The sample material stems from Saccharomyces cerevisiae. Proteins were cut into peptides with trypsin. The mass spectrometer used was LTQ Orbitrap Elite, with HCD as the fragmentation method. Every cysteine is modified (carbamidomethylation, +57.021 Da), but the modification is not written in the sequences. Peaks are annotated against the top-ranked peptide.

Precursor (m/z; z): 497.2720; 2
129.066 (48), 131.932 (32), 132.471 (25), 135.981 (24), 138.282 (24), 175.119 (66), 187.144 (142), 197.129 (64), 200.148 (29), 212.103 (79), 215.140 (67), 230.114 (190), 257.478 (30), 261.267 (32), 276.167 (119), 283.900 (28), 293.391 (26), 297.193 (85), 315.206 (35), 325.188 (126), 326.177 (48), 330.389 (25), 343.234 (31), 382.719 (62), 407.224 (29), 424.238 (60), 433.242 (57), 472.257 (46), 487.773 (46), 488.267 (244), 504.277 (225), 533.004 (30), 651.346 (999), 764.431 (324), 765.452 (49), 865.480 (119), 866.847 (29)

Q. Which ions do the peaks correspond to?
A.
m/z 175.12: y1 +R
m/z 276.17: y2 +T
m/z 504.28: y3 +K[Succinyl]
m/z 651.35: y4 +F
m/z 326.18: y4++
m/z 764.43: y5 +L
m/z 382.72: y5++
m/z 865.48: y6 +T
m/z 433.24: y6++
m/z 129.07: b2 +GA
m/z 230.11: b3 +T
m/z 424.24: y6-H2O++
m/z 212.10: b3-H2O
m/z 325.19: b4-H2O
m/z 472.26: b5-H2O
m/z 488.27: precursor-H2O++
m/z 187.14: int TL-CO
m/z 197.13: int TL-H2O
m/z 215.14: int TL

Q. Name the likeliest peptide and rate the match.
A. GATLFK[Succinyl]TR [high, 99%]

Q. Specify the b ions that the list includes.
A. b2 and b3.